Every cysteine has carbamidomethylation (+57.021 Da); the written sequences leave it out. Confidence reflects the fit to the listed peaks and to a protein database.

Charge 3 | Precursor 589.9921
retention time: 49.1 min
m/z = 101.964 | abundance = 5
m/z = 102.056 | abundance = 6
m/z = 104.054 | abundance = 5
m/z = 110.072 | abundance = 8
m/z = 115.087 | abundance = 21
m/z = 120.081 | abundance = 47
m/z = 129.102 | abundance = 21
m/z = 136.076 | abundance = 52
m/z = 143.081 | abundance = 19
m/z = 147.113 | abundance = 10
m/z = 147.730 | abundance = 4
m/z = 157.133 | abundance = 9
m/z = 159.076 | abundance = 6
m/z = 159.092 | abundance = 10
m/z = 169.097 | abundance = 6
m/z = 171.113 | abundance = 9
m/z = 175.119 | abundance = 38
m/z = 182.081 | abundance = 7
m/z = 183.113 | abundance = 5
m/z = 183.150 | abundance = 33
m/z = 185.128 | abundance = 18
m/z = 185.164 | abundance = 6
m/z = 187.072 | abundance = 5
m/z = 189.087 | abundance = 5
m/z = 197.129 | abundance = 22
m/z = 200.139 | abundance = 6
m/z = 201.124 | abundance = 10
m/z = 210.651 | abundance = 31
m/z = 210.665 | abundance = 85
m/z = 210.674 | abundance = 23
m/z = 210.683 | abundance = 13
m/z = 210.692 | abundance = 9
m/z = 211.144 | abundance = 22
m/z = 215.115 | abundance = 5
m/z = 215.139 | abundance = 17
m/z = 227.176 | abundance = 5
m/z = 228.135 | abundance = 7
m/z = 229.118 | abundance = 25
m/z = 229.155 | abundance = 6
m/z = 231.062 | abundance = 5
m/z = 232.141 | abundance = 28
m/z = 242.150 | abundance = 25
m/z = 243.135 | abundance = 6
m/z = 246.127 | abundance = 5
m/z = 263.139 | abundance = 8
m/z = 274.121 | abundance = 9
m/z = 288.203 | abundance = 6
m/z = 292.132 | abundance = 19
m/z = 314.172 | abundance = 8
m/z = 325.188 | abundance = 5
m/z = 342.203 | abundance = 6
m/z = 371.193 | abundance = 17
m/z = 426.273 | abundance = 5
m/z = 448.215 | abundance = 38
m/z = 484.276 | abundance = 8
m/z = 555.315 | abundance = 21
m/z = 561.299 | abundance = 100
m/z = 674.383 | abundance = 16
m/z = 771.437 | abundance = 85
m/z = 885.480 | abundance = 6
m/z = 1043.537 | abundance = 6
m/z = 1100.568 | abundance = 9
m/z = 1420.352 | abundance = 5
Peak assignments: 175.119 (y1 +R), 232.141 (y2 +G), 448.215 (y4 +SE), 561.299 (y5 +L), 674.383 (y6 +I), 771.437 (y7 +P), 885.480 (y8 +N), 1100.568 (y11 +GSA), 143.081 (b2 +AA), 242.150 (b3 +V), 371.193 (b4 +E), 484.276 (b5 +L), 555.315 (b6 +A), 215.115 (y2-NH3), 115.087 (a2), 157.133 (LA-CO internal), 159.076 (SA internal), 171.113 (AV internal), 183.113 (LS-H2O internal), 183.150 (PI-CO internal), 185.128 (LA internal), 187.072 (EG internal), 201.124 (LS internal), 211.144 (PI internal), 215.139 (EL-CO internal), 227.176 (IL internal), 229.118 (VE internal), 243.135 (EL internal), 314.172 (ELA internal), 325.188 (NPI internal), 342.203 (VEL internal), 102.056 (imm E)
Best candidate: AAVELALGSANPILSEGR, firm
Modifications: none
Precursor mass error: +1.0 ppm
Share of listed intensity explained: 58%
Cleavages seen: 13 of 17
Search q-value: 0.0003
Precursor neutral mass: 1766.954 Da

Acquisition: This one is from Macrostomum lignano. Digestion was done with trypsin. Acquisition: HCD on Q Exactive.